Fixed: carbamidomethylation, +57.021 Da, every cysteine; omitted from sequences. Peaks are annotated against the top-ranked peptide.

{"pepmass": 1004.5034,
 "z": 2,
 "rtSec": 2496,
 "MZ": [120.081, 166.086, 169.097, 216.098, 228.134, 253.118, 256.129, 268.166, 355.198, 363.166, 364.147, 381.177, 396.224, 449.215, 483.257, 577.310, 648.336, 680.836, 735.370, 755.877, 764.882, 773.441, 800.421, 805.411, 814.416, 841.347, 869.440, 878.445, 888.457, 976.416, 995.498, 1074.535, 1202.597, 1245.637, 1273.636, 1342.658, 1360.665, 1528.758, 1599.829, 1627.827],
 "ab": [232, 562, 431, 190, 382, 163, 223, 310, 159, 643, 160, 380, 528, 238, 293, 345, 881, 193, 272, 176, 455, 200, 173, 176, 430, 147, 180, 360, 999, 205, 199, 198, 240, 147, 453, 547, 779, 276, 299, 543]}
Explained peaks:
166.086  y_1
253.118  y_2
381.177  y_3
648.336  y_6
735.370  y_7
449.215  b_3
577.310  b_4
888.457  b_7
1074.535  b_8
1202.597  b_10
1273.636  b_11
1360.665  b_12
680.836  b_12^2
1528.758  b_14
764.882  b_14^2
1627.827  b_15
814.416  b_15^2
878.445  b_16^2
363.166  y_3-H2O
364.147  y_3-NH3
1342.658  b_12-H2O
755.877  b_14-H2O^2
805.411  b_15-H2O^2
869.440  b_16-H2O^2
1245.637  a_11
1599.829  a_15
995.498  p-H2O^2
169.097  internal PA
216.098  internal QS
228.134  internal VQ
256.129  internal ASP
268.166  internal PAV
355.198  internal SPAV
396.224  internal PAVQ
483.257  internal PAVQS
120.081  F immonium
Proposed peptides:
  EYRKPVDWGAASPAVQSF, probability 0.99
Elemental formula: C92H134N24O27
Calculated mass: 2006.9850 Da
Precursor mass error: +3.6 ppm
Matched intensity: 95%
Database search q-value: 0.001
From protein: Gamma-crystallin S (CRYGS, P06504)
Protein positions: 156-173
Stretches of unproven order: E1-R3, P5-D7, G9-A10, P13-A14

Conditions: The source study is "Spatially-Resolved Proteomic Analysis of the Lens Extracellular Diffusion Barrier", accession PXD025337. The origin of the sample is Bos taurus. Sample details: material: lens cortex (laser capture microdissected). Protein cleavage by trypsin. MS/MS on Q Exactive Plus, fragmentation by HCD.